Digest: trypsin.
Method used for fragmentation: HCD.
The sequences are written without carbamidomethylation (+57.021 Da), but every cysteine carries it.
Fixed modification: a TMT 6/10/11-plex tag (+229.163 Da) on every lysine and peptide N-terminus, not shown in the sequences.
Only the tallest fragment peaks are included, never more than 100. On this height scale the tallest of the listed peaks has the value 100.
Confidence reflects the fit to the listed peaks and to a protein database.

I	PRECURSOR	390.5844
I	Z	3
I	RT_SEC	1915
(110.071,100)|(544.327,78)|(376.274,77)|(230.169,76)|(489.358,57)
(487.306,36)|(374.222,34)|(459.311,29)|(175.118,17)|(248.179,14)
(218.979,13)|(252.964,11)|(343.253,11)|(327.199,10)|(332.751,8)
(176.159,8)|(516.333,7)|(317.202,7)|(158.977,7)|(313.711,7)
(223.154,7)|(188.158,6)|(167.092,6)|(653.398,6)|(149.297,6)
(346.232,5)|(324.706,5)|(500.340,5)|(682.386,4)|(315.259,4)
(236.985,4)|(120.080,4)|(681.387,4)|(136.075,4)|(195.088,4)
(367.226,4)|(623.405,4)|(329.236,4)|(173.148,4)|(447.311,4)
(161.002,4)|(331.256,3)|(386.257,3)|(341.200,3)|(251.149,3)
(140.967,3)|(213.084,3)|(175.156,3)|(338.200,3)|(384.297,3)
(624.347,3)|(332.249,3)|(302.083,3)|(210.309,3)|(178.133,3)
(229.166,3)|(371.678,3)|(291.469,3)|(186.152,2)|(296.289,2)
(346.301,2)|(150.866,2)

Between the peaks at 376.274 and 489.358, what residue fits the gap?
A gap of 113.084 fits leucine or isoleucine (L/I), residue mass 113.084.

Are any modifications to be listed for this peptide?
Nope.

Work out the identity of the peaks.
376.274 y1 +K, 489.358 y2 +L, 313.711 y3^2+ +H, 317.202 b1 +S, 374.222 b2 +G, 487.306 b3 +L, 544.327 b4 +G, 681.387 b5 +H, 341.200 b5^2+, 346.232 a2, 459.311 a3, 516.333 a4, 167.092 internal-GH-CO, 195.088 internal-GH, 223.154 internal-HL-CO, 251.149 internal-HL, 110.071 Imm-H, 230.169 cleaved tag

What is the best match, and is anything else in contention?
  SGLGHLK (98%)

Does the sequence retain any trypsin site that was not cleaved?
No missed cleavages.

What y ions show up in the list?
y1, y2 and y3.

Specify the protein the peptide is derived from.
Putative Polycomb group protein ASXL3 (ASXL3, Q9C0F0, Homo sapiens), residues 236 to 242; it is shared, with other genes numbering 1.